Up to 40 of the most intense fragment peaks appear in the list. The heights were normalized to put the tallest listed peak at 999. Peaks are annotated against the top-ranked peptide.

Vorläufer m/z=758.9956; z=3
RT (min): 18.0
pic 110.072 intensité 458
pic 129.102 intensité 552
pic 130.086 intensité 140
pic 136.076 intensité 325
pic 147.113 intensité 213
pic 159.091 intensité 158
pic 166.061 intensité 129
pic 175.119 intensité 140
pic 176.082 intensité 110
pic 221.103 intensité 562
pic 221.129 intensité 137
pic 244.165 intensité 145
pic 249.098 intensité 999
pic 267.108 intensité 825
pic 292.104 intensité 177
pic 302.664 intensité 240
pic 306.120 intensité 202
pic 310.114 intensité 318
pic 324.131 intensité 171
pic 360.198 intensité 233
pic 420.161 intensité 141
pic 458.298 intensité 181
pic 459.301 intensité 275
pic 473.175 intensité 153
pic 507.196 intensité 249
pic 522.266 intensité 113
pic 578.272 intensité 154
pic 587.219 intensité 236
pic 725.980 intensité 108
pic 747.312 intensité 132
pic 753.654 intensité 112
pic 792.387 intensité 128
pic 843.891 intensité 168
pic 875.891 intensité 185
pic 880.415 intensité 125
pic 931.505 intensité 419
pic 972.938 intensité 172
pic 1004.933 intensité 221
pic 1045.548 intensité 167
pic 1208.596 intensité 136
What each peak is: imm H 110.072, y1-H2O 129.102, y1-NH3 130.086, imm Y 136.076, y1 147.113, imm W 159.091, b2-H2O 249.098, b2 267.108, b3-H2O 306.120, b3 324.131, b4-H2O 420.161, b5-H2O 507.196, y8^2 578.272, y13^2 875.891, y16^2 1004.933
Suggested sequence: EHGNSPGYYDGRYWT[Formyl]MWK
Certainty: 35%
Neutral mass: 2273.965 Da

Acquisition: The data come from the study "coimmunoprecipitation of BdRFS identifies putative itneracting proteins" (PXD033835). The biological source of the sample is Brachypodium distachyon. Sample details: material: leaf; health: healthy; extract: co-immunoprecipitation eluate, in-gel trypsin digest. Proteolytic enzyme: trypsin. MS/MS on Q Exactive HF, fragmentation by HCD.